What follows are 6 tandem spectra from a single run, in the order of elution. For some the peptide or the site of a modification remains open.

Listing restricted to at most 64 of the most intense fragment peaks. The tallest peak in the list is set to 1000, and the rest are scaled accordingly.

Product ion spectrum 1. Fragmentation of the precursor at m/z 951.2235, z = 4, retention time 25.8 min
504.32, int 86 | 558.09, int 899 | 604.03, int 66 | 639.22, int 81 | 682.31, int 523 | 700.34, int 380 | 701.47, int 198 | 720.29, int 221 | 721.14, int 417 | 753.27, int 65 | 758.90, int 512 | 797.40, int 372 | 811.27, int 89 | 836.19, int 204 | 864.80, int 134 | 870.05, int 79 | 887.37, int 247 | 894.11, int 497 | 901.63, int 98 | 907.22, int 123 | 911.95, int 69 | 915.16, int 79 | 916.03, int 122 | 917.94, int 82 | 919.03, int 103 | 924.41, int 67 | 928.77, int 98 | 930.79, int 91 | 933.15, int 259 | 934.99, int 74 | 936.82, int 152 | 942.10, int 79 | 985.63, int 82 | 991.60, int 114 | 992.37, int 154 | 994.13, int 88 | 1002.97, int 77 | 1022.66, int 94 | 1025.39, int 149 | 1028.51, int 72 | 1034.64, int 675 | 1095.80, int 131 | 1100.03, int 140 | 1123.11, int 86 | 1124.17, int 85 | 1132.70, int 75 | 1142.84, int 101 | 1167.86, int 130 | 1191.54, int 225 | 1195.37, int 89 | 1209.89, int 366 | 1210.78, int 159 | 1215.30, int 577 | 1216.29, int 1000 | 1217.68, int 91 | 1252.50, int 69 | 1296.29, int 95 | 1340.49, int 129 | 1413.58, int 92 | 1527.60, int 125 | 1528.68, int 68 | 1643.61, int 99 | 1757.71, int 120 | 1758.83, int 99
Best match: [+229.1629]-ASESSSSEESSDDDDEEDQK[+229.1629]K[+229.1629]QPVQK[+229.1629] with an M+1 precursor (confident, 98%)
PTMs: a TMT 6/10/11-plex tag on the N-terminus, a TMT 6/10/11-plex tag on K20, a TMT 6/10/11-plex tag on K21 and a TMT 6/10/11-plex tag on K26
Elemental formula: C144[13C]16H258N36[15N]4O65
Calculated mass: 3799.8531 Da
Ions assigned: y2 504.32, y4-H2O 682.31, y4 700.34, y4 isotope 701.47, y13+++ 758.90, y14+++ 797.40, y8++ 836.19, y16+++ 864.80, b16-H2O++ 934.99, y18+++ 936.82, y11++ 1022.66, b22+++ 1034.64, y23+++ 1095.80, b24+++ 1100.03, y24-H2O+++ 1132.70, b25+++ 1142.84, y6-H2O or y25+++ 1167.86, y14++ 1195.37, y15++ 1252.50, y16++ 1296.29, b13 1527.60, b13 isotope 1528.68, b15 1757.71, b15 isotope 1758.83

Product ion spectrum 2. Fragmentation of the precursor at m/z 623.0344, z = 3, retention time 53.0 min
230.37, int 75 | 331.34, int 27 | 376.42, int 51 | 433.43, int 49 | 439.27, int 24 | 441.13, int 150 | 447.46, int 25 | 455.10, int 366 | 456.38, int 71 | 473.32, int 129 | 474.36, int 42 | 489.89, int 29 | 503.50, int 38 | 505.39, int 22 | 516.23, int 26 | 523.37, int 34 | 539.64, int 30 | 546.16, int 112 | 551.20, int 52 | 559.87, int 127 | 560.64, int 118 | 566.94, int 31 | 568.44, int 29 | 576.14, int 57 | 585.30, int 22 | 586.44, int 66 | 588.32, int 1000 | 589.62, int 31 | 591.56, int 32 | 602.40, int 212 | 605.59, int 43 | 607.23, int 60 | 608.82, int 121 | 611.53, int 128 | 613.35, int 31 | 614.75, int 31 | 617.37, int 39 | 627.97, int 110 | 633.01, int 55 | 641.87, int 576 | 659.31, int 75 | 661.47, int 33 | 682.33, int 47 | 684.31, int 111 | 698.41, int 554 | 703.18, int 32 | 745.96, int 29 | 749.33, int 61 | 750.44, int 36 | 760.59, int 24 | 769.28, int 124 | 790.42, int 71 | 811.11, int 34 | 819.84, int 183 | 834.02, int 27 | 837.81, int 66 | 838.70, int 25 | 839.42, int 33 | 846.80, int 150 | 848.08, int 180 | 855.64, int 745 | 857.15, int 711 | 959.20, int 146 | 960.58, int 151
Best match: [+229.1629]-TGYK[+229.1629]PLYIPSNR (confident, 99%)
PTMs: a TMT 6/10/11-plex tag on the N-terminus and a TMT 6/10/11-plex tag on K4
Elemental formula: C81[13C]8H141N19[15N]2O22
Calculated mass: 1866.0769 Da
Ions assigned: b1 331.34, b4++ 455.10, y4 473.32, y4 isotope 474.36, a3 523.37, b6++ 559.87, y5 586.44, b7++ 641.87, b8++ 698.41, y6 749.33, y6 isotope 750.44, y11++ 769.28, b11++ 846.80

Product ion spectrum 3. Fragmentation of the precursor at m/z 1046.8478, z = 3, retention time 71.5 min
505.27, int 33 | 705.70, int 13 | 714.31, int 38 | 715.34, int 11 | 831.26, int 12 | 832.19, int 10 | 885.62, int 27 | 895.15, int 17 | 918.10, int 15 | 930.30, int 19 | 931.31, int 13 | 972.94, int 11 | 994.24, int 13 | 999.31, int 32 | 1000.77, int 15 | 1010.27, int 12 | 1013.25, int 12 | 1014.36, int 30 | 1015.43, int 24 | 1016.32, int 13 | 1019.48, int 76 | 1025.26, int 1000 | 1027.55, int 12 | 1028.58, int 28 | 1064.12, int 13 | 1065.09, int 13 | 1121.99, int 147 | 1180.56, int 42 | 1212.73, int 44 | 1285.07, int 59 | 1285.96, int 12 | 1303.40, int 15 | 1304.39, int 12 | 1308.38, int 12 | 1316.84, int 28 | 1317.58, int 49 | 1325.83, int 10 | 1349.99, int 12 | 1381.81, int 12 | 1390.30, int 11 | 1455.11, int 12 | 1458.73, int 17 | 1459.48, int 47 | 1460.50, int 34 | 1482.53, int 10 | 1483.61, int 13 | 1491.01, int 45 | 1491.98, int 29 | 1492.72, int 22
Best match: [+229.1629]-LQQDSEIMESSYK[+229.1629]EDQM[+15.9949]DEK[+229.1629] with an M+2 precursor (doubtful, 35%)
Ions assigned: y2 505.27, b4 714.31, b4 isotope 715.34, b13++ 999.31, b7-H2O 1025.26, b15++ 1121.99, b18++ 1316.84, b11-H2O 1459.48, b11-H2O isotope 1460.50

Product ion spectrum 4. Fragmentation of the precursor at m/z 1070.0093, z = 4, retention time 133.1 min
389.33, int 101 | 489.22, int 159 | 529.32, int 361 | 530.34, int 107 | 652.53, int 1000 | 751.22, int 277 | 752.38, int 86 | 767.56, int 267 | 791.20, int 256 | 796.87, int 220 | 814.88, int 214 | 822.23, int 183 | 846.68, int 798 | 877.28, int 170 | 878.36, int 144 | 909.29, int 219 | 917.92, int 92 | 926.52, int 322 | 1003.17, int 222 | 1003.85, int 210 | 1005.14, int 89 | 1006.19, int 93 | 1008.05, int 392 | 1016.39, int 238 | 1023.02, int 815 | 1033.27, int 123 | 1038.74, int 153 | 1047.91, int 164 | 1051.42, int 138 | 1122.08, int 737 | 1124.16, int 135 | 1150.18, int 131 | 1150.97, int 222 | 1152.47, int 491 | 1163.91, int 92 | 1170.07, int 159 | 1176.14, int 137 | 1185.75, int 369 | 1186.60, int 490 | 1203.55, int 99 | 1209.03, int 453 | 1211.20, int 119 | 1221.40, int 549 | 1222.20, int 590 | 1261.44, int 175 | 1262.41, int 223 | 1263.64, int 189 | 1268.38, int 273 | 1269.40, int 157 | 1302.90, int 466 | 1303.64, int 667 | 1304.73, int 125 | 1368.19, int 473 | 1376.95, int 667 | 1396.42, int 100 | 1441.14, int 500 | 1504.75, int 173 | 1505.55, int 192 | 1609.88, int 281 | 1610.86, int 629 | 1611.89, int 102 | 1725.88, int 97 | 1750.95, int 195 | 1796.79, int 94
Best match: [+229.1629]-VK[+229.1629]TEEMQC[+57.0215]QVC[+57.0215]YDLGAAYFQQGSTNSAVYENAR with an M+1 precursor (fairly confident, 95%)
PTMs: a TMT 6/10/11-plex tag on the N-terminus, a TMT 6/10/11-plex tag on K2, carbamidomethylation on C8 and carbamidomethylation on C11
Elemental formula: C177[13C]8H285N47[15N]2O61S3
Calculated mass: 4275.0077 Da
Ions assigned: y4 489.22, b7++ or y5 652.53, y6 751.22, y6 isotope 752.38, b9++ 796.87, y7 822.23, b10++ 846.68, y8 909.29, y16++ 917.92, b11++ 926.52, b12++ 1008.05, b14++ 1122.08, y10 1124.16, b16++ 1185.75, y11 1211.20, b17++ 1221.40, y12 1268.38, y12 isotope 1269.40, b18++ 1302.90, b19++ 1376.95, y13 1396.42, b20++ 1441.14, b21++ 1504.75

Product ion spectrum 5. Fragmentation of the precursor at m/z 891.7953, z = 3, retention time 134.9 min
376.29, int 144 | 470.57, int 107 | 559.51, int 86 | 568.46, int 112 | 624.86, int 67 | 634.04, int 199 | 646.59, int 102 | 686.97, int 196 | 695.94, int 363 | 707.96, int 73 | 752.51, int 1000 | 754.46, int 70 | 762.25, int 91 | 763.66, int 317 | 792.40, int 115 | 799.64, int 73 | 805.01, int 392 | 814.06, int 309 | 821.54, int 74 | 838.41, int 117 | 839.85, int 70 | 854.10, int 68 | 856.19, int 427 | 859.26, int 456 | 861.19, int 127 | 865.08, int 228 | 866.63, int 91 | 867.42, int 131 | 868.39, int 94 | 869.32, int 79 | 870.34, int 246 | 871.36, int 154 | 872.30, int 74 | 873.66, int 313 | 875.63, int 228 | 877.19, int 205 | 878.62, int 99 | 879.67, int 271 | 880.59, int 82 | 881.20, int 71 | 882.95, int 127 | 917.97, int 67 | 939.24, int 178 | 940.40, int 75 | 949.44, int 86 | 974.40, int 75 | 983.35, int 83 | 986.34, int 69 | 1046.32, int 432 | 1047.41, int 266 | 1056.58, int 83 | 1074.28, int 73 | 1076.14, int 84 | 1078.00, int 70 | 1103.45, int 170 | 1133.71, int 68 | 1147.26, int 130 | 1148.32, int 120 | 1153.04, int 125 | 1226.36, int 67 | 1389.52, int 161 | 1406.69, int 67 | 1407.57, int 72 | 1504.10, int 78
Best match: [+229.1629]-EQTLHTPVMMQTPQLTSTIMR with an M+1 precursor (fairly confident, 85%)
PTMs: a TMT 6/10/11-plex tag on the N-terminus
Elemental formula: C111[13C]4H195N30[15N]O35S3
Calculated mass: 2671.3699 Da
Ions assigned: b6++ 470.57, b8++ 568.46, b9++ 634.04, y18+++ 695.94, b11++ 763.66, b12++ 814.06, b5 838.41, y15++ 867.42, b6 939.24, b6 isotope 940.40, y8 949.44, b15++ 983.35, y17++ 986.34, y9 1046.32, y9 isotope 1047.41, y10 1147.26, y10 isotope 1148.32, y12-NH3 1389.52, y12 1406.69, y12 isotope 1407.57

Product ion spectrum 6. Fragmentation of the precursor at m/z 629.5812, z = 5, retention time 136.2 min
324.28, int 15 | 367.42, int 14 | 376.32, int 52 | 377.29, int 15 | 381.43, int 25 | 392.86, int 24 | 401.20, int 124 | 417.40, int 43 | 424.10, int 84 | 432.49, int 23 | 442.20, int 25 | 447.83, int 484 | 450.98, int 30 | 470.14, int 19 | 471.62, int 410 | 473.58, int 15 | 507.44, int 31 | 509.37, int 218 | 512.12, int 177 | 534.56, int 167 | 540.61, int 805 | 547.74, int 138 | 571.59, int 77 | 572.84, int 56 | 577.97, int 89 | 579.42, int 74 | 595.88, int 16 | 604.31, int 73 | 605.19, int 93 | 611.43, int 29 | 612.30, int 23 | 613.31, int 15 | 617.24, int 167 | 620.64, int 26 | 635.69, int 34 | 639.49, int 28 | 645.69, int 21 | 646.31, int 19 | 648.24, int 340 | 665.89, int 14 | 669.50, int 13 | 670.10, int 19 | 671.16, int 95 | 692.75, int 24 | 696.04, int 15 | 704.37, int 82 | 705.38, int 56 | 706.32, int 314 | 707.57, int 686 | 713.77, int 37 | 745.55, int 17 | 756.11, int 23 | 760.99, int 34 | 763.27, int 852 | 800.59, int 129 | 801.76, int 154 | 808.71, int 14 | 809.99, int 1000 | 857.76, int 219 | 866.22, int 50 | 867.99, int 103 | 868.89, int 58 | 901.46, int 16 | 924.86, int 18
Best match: [+229.1629]-TPDK[+229.1629]LQQAALPLLSNAEC[+57.0215]K[+229.1629]K[+229.1629] with an M+2 precursor (fairly confident, 85%)
PTMs: a TMT 6/10/11-plex tag on the N-terminus, a TMT 6/10/11-plex tag on K4, carbamidomethylation on C18, a TMT 6/10/11-plex tag on K19 and a TMT 6/10/11-plex tag on K20
Elemental formula: C128[13C]16H245N31[15N]4O39S
Calculated mass: 3140.8403 Da
Ions assigned: y1 376.32, y1 isotope 377.29, b5++ 507.44, y4++ 512.12, y11+++ 577.97, y7++ 648.24, b8++ 671.16, b9++ 706.32, y9++ 760.99, b10++ 763.27, y10-H2O++ 800.59, y11++ 866.22, b12++ 867.99

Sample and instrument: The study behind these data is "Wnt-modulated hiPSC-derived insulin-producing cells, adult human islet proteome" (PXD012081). The specimen is from Homo sapiens. Sample conditions: run type: fraction series; material: hiPSC-derived pancreatic endocrine cells and adult pancreatic islets (mixed in TMT pool); extract: basic pH reversed-phase peptide fraction. Proteolysis was carried out with trypsin. MS2 spectra: CID, acquired on Orbitrap Fusion. MS2 resolution: low (0.5 m/z tolerance).